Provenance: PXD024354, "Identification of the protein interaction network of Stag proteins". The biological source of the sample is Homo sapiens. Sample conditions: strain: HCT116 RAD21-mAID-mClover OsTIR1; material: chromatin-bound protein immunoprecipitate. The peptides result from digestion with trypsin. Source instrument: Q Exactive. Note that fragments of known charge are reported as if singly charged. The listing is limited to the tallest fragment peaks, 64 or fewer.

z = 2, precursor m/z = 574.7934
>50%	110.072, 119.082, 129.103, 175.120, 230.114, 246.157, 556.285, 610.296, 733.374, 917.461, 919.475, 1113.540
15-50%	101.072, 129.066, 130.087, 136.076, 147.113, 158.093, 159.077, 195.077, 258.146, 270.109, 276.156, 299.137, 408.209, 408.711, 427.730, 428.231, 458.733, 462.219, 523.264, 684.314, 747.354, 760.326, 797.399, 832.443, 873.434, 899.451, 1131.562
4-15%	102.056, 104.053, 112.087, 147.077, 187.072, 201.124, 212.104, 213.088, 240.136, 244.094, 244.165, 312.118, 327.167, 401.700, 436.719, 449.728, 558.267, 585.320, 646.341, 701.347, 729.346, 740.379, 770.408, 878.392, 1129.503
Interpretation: TQSVSAIGEEK (confidence 99%)
Modifications: none
Chemical formula: C47H81N13O20
Error: +0.1 ppm
Species: Homo sapiens
Neutral mass: 1147.572 Da
Termini: one end was not made by the enzyme
Order taken from the database: T1-Q2, A6-I7, G8-E9
Fragment annotation:
  101.072 Imm-Q
  102.056 Imm-E
  129.103 y1-H2O
  130.087 y1-NH3
  147.113 y1
  212.104 b2-H2O
  213.088 b2-NH3
  230.114 b2
  258.146 y2-H2O
  276.156 y2
  299.137 b3-H2O
  408.209 y8-NH3(2+)
  462.219 y4
  646.341 y6
  733.374 y7
  832.443 y8
  873.434 b9
  919.475 y9